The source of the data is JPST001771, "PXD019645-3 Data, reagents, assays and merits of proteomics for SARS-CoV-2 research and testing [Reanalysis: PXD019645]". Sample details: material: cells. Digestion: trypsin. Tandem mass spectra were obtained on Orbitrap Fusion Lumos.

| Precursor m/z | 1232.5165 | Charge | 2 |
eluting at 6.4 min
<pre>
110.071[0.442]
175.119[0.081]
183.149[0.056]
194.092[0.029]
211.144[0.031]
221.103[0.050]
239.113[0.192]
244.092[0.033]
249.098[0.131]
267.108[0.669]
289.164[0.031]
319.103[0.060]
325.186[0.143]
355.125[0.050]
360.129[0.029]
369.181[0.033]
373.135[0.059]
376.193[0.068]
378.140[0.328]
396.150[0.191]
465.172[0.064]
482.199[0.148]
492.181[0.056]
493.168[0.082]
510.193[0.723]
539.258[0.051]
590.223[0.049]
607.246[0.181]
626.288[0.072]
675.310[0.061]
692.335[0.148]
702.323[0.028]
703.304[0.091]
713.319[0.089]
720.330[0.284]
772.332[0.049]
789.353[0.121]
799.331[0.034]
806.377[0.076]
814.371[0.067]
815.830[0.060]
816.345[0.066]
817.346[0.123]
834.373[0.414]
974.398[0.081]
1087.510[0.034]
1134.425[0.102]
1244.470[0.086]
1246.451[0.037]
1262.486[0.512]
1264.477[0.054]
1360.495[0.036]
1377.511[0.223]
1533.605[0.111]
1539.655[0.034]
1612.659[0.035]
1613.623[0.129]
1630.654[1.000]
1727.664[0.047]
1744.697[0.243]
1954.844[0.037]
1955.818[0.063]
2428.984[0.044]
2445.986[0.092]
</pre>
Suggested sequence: HEENPINPGVDQC(+57.02)C(+57.02)TSSYSNR - confident
Elemental formula: C98H150N32O39S2 | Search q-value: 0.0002 | Neutral mass: 2463.018 Da | Order taken from the database: H1-E2, G9-V10
Assigned peaks: 1630.65 y14, 510.19 b4, 267.11 b2, 1262.49 y10, 110.07 imm. H, 834.37 b7, 378.14 b3-H2O, 720.33 b6, 1744.70 y15, 1377.51 y11, 239.11 a2, 396.15 b3, 607.25 b5, 482.20 a4, 692.34 a6, 325.19 int NPI, 249.10 b2-H2O, 1613.62 y14-NH3, 817.35 b7-NH3, 1533.61 y13, 1134.43 y9, 703.30 b6-NH3, 713.32 y6, 1244.47 y10-H2O, 493.17 b4-NH3, 974.40 y8, 175.12 y1, 806.38 a7, 626.29 y5, 376.19 y3, 814.37 y7, 815.83 y14 2+, 373.14 int EEN, 183.15 int PI-CO, 492.18 b4-H2O, 539.26 y4, 355.13 int EEN-H2O, 590.22 b5-NH3, 1727.66 y15-NH3, 1954.84 y17, 1360.50 y11-NH3, 1087.51 b10, 244.09 int EN, 289.16 y2, 211.14 int PI, 702.32 b6-H2O